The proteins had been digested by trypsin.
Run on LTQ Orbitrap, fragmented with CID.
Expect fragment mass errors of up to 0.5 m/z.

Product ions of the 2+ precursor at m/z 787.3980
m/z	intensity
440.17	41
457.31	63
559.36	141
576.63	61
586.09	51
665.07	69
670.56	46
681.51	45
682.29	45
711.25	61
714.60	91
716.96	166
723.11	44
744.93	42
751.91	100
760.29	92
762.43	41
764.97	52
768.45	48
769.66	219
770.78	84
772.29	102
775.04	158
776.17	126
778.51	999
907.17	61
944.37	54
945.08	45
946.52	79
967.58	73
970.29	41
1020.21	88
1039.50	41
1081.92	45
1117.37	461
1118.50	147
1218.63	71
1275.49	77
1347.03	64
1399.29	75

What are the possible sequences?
{"KVAGTPSSSEAPASER": 0.99}

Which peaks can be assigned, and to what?
| m/z | ion |
|---|---|
| 440.17 | b5-NH3 |
| 457.31 | b5 |
| 559.36 | y5 or y11^2+ |
| 711.25 | b8-NH3 |
| 714.60 | y15-H2O^2+ |
| 778.51 | parent-H2O^2+ |
| 944.37 | b10 |
| 1020.21 | y10 |
| 1117.37 | y11 |
| 1118.50 | y11 M+1 |
| 1218.63 | y12 |
| 1275.49 | y13 |

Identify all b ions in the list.
b5 and b10.

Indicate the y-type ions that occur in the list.
y10, y11, y12 and y13.

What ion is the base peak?
Ion: parent-H2O^2+. m/z: 778.51. Corresponds to the whole peptide after loss of water.